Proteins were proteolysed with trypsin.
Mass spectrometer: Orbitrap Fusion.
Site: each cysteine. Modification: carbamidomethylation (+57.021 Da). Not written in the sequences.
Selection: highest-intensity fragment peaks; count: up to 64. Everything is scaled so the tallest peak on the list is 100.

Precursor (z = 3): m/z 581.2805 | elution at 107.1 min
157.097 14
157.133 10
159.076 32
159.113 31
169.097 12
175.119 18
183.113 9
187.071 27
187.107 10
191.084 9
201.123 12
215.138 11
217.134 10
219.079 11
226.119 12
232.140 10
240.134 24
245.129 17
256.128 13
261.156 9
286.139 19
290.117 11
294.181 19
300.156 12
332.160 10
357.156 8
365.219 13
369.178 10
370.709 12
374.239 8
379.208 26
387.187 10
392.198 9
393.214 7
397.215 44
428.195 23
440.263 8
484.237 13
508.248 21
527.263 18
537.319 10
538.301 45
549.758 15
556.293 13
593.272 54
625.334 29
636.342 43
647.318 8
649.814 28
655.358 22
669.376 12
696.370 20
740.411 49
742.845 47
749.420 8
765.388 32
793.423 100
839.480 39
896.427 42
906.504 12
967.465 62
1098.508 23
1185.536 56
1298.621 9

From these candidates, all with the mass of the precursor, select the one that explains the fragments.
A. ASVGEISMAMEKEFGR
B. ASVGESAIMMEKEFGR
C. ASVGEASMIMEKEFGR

Option: A; peptide: ASVGEISMAMEKEFGR. Series b and y, matched ions: 17 for A, 11 for B and 11 for C.

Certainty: confident
Fragment ions: 157.097 int VG; 159.076 b2; 159.113 int SV-CO; 169.097 int SV-H2O; 175.119 y1; 183.113 int IS-H2O; 187.071 int GE; 187.107 int SV; 191.084 int SM-CO; 201.123 int IS; 219.079 int SM; 232.140 y2; 240.134 b3-H2O; 286.139 int VGE; 290.117 int SMA; 300.156 int GEI; 332.160 int ISM; 369.178 int EKE-H2O; 379.208 y3; 387.187 int EKE; 484.237 y8++; 508.248 y4; 549.758 y9++; 593.272 y10++; 636.342 y5; 649.814 y11++; 742.845 y13++; 765.388 y6; 896.427 y7; 967.465 y8; 1098.508 y9; 1185.536 y10; 1298.621 y11